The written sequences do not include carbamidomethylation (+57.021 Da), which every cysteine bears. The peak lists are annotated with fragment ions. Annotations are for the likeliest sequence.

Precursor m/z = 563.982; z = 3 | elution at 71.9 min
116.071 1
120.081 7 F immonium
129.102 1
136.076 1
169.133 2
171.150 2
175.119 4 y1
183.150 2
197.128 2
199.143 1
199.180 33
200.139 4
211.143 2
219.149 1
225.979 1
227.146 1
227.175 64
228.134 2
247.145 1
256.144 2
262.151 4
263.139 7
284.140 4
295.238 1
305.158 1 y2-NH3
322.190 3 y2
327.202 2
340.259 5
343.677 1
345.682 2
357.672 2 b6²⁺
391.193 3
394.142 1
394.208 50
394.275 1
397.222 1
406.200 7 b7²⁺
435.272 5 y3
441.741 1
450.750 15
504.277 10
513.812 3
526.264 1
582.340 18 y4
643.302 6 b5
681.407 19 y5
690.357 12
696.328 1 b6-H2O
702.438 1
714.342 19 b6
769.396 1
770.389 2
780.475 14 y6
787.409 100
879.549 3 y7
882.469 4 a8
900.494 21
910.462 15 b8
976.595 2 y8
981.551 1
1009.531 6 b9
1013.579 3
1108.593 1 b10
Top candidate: EREIDAPVVVFIFR
Probability: 99%
Close rivals: none in contention
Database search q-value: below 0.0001
Measured neutral mass: 1688.924 Da
Another precursor seems to contribute: LLLPWLESR [z=2] - b2 227.175, y2 262.151, b3 340.259, y3 391.193, y4 504.277, y5 690.357, y6 787.409, y7 900.494, y8 1013.579

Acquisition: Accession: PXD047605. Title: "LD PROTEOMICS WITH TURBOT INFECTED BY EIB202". The sample was sourced from Scophthalmus maximus. Recorded for this sample: material: liver lipid droplets; time: 48 hours post-injection; treatment: PBS injection (control). Enzyme: trypsin. Mass spectrometer: Q Exactive HF. Fragmentation method: HCD.